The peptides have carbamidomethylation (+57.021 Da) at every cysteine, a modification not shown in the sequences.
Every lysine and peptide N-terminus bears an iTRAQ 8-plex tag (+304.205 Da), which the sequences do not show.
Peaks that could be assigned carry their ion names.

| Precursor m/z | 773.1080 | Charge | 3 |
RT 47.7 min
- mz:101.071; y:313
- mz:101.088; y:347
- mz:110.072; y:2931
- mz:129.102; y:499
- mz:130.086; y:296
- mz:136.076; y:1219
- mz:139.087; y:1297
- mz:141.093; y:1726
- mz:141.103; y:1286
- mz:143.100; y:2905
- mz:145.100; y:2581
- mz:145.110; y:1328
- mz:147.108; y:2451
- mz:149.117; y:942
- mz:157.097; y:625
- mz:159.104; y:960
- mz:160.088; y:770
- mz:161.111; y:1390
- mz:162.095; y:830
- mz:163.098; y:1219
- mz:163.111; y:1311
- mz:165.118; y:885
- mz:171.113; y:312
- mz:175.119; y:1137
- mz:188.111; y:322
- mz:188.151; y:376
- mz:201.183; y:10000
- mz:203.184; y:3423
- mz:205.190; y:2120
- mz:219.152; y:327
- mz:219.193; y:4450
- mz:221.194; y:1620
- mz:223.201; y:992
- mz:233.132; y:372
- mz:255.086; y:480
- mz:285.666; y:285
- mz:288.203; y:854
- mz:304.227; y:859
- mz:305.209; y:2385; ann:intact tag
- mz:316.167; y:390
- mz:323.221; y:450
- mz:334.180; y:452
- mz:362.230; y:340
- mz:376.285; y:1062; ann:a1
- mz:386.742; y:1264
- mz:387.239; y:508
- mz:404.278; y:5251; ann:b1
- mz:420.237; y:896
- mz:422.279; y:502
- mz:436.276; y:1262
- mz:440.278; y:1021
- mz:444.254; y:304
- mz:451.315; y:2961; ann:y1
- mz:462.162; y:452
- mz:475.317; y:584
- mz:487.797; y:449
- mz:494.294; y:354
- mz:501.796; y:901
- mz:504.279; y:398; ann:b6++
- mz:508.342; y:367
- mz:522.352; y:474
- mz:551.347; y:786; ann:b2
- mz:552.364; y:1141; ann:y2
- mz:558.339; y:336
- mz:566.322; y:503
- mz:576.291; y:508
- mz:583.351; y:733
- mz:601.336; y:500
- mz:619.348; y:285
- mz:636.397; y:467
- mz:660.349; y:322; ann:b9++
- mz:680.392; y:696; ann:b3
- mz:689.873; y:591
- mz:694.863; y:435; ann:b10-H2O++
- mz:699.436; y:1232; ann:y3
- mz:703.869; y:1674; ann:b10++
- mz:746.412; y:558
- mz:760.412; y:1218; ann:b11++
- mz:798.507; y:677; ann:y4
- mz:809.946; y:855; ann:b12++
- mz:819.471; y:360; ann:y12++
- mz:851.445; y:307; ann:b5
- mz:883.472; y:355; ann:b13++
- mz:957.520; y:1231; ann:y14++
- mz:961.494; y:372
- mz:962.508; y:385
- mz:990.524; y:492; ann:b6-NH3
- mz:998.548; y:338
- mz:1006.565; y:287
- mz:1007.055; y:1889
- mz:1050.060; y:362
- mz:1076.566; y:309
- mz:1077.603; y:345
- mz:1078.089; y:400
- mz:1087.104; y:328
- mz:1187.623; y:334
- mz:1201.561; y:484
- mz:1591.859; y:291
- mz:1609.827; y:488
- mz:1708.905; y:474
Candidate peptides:
1) VFEGNRPTNSIVFTK | very strong, 99%
Calculated monoisotopic mass: 2316.3051 Da | Matched intensity: 23% | From protein: Glucose-6-phosphate isomerase (GPI, P06744) | Residues: 467-481 | Precursor neutral mass: 2316.302 Da | Order not shown by the fragments: G4-N5, P7-N9

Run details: The sample was sourced from Homo sapiens. Conditions of this sample: material: uterosacral ligament connective tissue. For digestion, trypsin was used. Which instrument? Q Exactive.